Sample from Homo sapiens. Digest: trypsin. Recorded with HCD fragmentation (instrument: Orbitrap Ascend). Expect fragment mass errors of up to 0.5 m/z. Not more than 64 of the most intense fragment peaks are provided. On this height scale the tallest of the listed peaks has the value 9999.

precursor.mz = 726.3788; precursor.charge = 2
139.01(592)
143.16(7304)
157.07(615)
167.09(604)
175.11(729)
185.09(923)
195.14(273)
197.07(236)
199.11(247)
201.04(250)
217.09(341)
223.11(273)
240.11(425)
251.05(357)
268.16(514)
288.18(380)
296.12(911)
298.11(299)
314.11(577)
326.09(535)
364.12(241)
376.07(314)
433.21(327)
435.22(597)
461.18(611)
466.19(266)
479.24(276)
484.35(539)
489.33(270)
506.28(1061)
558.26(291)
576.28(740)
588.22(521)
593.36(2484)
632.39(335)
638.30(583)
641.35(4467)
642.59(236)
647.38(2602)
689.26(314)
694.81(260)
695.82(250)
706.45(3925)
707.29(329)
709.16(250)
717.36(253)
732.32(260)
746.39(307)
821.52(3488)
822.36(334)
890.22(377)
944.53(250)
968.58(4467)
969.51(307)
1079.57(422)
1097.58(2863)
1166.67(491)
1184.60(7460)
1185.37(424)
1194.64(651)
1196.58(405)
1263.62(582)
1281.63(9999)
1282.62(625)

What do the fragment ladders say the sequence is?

The precursor at m/z 726.3788 with charge 2+ has a neutral mass of 1450.743 Da.

y ions in order from the C-terminus, measured from water plus a proton (19.018):
y1 175.11: +156.09 = R
y2 288.18: +113.07 = L/I
y3 435.22: +147.04 = F
y4 506.28: +71.06 = A
y5 593.36: +87.08 = S
y6 706.45: +113.09 = L/I
y7 821.52: +115.07 = D
y8 968.58: +147.06 = F
y9 1097.58: +129.00 = E
y10 1184.60: +87.02 = S
y11 1281.63: +97.03 = P
Final y -> MH+: 170.12 = L/I with the terminal +57.02

b series from the N-terminal end, starting value H+ (1.007):
b ion 268.16: +267.15 = an unresolved gap
b ion 484.35: +216.19 = possibly D + T, or E + S
b ion 746.39: +262.04 = possibly D + F, or D + M(+15.99), or M + M, or V + Y

The peptide matched here is [Carbamidomethyl]-LPSEFDLSAFLR; its mass is calculated as 1450.746 Da. The mass differences alone cannot distinguish L from I.

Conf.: fairly confident, 85%
Peaks accounted for:
y1	175.11
y2	288.18
y3	435.22
y4	506.28
y5	593.36
y6	706.45
y7	821.52
y8	968.58
y9	1097.58
y10	1184.60
y11	1281.63
y11²⁺	641.35
b2	268.16
b4	484.35
b6	746.39
y1-H2O	157.07
y4-NH3	489.33
y5-NH3	576.28
y9-H2O	1079.57
y10-H2O	1166.67
y11-H2O	1263.62
b4-H2O	466.19
a1	143.16
a2	240.11
precursor-H2O²⁺	717.36
y6+i	707.29
y7+i	822.36
y8+i	969.51
y11+i	1282.62